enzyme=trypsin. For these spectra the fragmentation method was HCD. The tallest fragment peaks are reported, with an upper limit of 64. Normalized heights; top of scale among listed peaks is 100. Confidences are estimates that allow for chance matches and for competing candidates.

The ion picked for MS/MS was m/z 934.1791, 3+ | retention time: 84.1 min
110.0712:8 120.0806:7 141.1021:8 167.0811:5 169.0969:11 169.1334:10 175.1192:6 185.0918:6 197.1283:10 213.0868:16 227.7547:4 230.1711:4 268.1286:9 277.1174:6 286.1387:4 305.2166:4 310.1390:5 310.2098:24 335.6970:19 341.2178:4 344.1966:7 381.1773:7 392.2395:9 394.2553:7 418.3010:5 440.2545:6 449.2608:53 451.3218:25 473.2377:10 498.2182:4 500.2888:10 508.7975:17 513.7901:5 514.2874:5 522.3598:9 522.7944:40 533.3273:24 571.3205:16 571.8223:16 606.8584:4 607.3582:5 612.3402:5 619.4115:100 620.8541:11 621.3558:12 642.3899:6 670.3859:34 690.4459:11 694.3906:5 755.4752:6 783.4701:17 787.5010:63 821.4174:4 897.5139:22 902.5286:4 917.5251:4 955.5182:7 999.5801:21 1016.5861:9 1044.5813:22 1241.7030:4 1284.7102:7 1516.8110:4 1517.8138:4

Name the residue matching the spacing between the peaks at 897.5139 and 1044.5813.
Gap of 147.0674 observed, consistent with residue mass 147.0684 for phenylalanine (F).

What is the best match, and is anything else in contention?
[TMTpro]-LDHINFPVFEPSTPDPAPAK[TMTpro] [0.99]

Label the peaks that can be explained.
y1 451.3218 | y2 522.3598 | y3 619.4115 | y3 2+ 310.2098 | y4 690.4459 | y5 787.5010 | y5 2+ 394.2553 | y6 902.5286 | y7 999.5801 | y10 1284.7102 | b1 418.3010 | b2 533.3273 | b3 670.3859 | b3 2+ 335.6970 | b4 783.4701 | b4 2+ 392.2395 | b5 897.5139 | b5 2+ 449.2608 | b6 1044.5813 | b6 2+ 522.7944 | b7 2+ 571.3205 | b8 2+ 620.8541 | b9 2+ 694.3906 | b10 1516.8110 | b5-H2O 2+ 440.2545 | b6-H2O 2+ 513.7901 | b8-NH3 2+ 612.3402 | a3 642.3899 | a4 755.4752 | a6 1016.5861 | internal-PA-CO 141.1021 | internal-PS-H2O 167.0811 | internal-PA 169.0969 | internal-PV-CO 169.1334 | internal-PS 185.0918 | internal-PV 197.1283 | internal-PD 213.0868 | internal-PST-H2O 268.1286 | internal-FE 277.1174 | internal-PST 286.1387 | internal-PDP 310.1390 | internal-FPV 344.1966 | internal-PDPA 381.1773 | internal-PVFE 473.2377 | internal-PSTPD 498.2182 | imm H 110.0712 | imm F 120.0806 | intact tag 305.2166 | b6-H2O 2+ 13C 514.2874 | b7 2+ 13C 571.8223 | b8 2+ 13C 621.3558 | b10 13C 1517.8138

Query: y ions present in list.
y1, y2, y3, y4, y5, y6, y7 and y10.

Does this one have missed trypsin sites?
None were missed.

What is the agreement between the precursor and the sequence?
The m/z should be 934.1770 in theory, so the error is +2.2 ppm.